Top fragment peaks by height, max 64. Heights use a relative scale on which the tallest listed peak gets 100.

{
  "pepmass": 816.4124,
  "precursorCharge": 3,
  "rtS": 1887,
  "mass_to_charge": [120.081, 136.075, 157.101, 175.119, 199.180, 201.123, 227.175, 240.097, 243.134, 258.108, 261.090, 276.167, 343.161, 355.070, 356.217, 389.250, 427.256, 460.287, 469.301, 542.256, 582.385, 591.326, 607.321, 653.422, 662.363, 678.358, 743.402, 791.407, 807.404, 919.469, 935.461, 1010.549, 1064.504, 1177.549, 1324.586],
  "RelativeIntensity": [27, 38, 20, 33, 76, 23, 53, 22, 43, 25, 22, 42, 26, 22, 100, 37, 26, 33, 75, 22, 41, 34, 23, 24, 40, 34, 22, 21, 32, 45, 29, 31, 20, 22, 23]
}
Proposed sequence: ILELLAQNDIM[+15.9949]EEQEAMALTR - 85% / ILELLAQNDIMEEQEAM[+15.9949]ALTR - 10%
Chemical formula: C103H175N27O37S2
Calculated monoisotopic mass: 2446.2084 Da
Intensity explained: 72%
Backbone bonds with an ion: 16 of 20
Stretches of unproven order: Q7-D9
What each peak is under the best match: 175.119 [y1]; 276.167 [y2]; 389.250 [y3]; 460.287 [y4]; 591.326 [y5]; 662.363 [y6]; 791.407 [y7]; 919.469 [y8]; 1177.549 [y10]; 1324.586 [y11]; 227.175 [b2]; 356.217 [b3]; 469.301 [b4]; 582.385 [b5]; 653.422 [b6]; 1010.549 [b9]; 199.180 [a2]; 240.097 [int. EQ-H2O]; 243.134 [int. LE]; 258.108 [int. EQ]; 343.161 [int. NDI]; 427.256 [int. ELLA]

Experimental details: Sample details: material: biological traces on historical clothing; extract: SDS-PAGE single band, trypsin digest. Peptides were produced with trypsin as the protease. Instrument used: Orbitrap Astral.